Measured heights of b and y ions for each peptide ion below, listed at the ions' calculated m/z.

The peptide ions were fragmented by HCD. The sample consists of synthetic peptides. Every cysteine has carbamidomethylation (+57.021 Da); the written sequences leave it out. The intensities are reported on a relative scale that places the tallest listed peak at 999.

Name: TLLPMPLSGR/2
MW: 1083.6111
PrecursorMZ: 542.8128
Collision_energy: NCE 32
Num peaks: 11
175.119 67 y1
215.139 494 b2
265.158 72 y5(2+)
328.223 35 b3
330.679 29 y6(2+)
379.205 94 y7(2+)
435.747 44 y8(2+)
529.309 400 y5
660.350 83 y6
757.403 999 y7
870.487 107 y8

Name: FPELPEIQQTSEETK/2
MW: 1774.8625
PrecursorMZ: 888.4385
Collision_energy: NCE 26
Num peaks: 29
147.113 22 y1
245.128 157 b2
248.160 79 y2
374.171 401 b3
377.203 28 y3
487.255 417 b4
506.246 16 y4
584.308 5 b5
593.278 43 y5
645.315 205 y11(2+)
694.325 62 y6
701.857 91 y12(2+)
713.350 41 b6
766.378 13 y13(2+)
814.904 239 y14(2+)
822.384 66 y7
826.435 57 b7
950.443 115 y8
954.493 30 b8
1063.527 70 y9
1082.552 17 b9
1183.599 12 b10
1192.569 44 y10
1289.622 999 y11
1399.674 12 b12
1402.706 76 y12
1528.717 14 b13
1531.749 46 y13
1629.764 4 b14

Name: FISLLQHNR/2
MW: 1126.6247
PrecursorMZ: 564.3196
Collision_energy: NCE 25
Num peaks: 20
175.119 39 y1
261.160 320 b2
277.643 2 y4(2+)
289.162 114 y2
334.185 38 y5(2+)
348.192 162 b3
390.727 76 y6(2+)
426.221 193 y3
434.243 838 y7(2+)
461.276 91 b4
490.785 170 y8(2+)
554.279 409 y4
574.360 47 b5
667.363 341 y5
702.419 22 b6
780.448 120 y6
839.477 43 b7
867.480 999 y7
953.520 21 b8
980.564 19 y8

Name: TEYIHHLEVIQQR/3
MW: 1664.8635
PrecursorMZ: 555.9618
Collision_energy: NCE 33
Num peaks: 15
175.119 506 y1
231.098 833 b2
303.178 115 y2
394.161 136 b3
431.236 446 y3
511.791 670 y8(2+)
544.320 465 y4
580.320 999 y9(2+)
636.862 219 y10(2+)
643.389 391 y5
718.394 707 y11(2+)
772.431 927 y6
782.915 153 y12(2+)
885.515 718 y7
1022.574 577 y8

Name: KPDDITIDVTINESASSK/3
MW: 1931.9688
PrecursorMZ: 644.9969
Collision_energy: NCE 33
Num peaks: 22
147.113 422 y1
226.155 65 b2
234.145 100 y2
321.177 221 y3
341.182 67 b3
392.214 98 y4
392.216 98 b7(2+)
449.729 100 b8(2+)
456.209 49 b4
479.246 352 y5
569.293 217 b5
608.289 234 y6
670.341 371 b6
722.332 999 y7
783.425 240 b7
835.416 468 y8
898.452 739 b8
936.463 397 y9
997.520 168 b9
1035.532 53 y10
1098.568 130 b10
1150.559 44 y11